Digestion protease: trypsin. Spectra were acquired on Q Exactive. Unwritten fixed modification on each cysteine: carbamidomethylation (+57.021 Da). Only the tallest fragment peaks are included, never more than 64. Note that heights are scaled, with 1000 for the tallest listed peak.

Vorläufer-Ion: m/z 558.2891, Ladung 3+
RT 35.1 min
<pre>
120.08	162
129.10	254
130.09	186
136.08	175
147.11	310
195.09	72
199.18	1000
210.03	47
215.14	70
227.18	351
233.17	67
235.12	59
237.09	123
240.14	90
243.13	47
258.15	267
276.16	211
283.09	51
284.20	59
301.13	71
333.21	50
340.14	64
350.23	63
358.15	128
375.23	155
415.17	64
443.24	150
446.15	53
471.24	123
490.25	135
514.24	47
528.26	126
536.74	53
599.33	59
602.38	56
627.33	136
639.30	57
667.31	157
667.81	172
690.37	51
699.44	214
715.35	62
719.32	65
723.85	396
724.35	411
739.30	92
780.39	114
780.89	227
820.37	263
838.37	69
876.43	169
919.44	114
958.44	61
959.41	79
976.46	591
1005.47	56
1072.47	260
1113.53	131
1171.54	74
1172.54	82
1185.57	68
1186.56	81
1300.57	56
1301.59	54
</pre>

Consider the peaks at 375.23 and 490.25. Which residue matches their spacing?
Gap 115.02: aspartate (D), residue mass 115.03.

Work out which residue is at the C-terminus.
Lysine [K].

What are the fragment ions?
147.11 is y(1); 276.16 is y(2); 375.23 is y(3); 490.25 is y(4); 719.32 is y(6); 820.37 is y(7); 919.44 is y(8); 976.46 is y(9); 1113.53 is y(10); 667.31 is y(12)^2; 723.85 is y(13)^2; 780.39 is y(14)^2; 227.18 is b(2); 129.10 is y(1)-H2O; 130.09 is y(1)-NH3; 258.15 is y(2)-H2O; 958.44 is y(9)-H2O; 199.18 is a(2); 195.09 is internal HG; 284.20 is internal LLG; 301.13 is internal YH; 358.15 is internal GYH; 415.17 is internal GYHG; 446.15 is internal TNDD; 471.24 is internal LGYH; 136.08 is immonium Y; 667.81 is y(12)^2 isotope; 724.35 is y(13)^2 isotope

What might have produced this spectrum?
1. ILLGYHGVTNDDVEK, almost certain, 99%

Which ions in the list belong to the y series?
y1, y2, y3, y4, y6, y7, y8, y9, y10, y12, y13 and y14.